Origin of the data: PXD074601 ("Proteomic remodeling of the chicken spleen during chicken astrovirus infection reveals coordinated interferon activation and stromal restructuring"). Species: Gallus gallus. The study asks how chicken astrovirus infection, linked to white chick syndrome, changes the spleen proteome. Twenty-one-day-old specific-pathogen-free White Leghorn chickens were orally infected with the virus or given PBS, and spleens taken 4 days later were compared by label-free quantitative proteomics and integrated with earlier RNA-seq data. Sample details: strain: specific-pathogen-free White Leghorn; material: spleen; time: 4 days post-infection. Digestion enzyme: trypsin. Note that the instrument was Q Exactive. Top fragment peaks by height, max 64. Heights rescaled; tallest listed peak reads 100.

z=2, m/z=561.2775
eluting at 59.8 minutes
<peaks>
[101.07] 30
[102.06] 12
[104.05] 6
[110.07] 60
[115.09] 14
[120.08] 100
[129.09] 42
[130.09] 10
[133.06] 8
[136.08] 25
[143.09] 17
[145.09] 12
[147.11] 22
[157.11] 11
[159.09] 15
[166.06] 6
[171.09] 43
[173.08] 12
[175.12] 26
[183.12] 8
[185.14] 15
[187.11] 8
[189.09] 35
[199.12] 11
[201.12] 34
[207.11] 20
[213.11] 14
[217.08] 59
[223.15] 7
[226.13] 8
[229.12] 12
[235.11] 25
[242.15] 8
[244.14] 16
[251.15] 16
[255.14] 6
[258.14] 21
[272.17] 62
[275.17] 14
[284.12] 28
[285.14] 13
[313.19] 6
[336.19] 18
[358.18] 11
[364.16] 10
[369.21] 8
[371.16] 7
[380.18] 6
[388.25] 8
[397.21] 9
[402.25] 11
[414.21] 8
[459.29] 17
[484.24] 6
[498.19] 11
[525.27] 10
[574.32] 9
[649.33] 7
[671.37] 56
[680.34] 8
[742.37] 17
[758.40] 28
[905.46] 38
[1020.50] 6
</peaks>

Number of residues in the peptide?
Its length is 10 residues.

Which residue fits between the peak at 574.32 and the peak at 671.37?
Measured gap 97.05 versus residue mass 97.05: a match to proline (P).

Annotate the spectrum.
120.08 [immonium F], 130.09 [y1-17], 189.09 [a2], 217.08 [b2], 258.14 [y2-17], 275.17 [y2], 284.12 [internal PDA], 313.19 [internal ALQ], 336.19 [y6^2+], 371.16 [internal SPDA], 388.25 [y3], 397.21 [internal PDAL], 459.29 [y4], 525.27 [internal PDALQ], 574.32 [y5], 671.37 [y6], 758.40 [y7], 1020.50 [y9]

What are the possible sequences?
TDFSPDALQK, probability 99%

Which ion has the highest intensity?
m/z 120.08: immonium F, the immonium ion of phenylalanine.

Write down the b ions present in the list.
b2.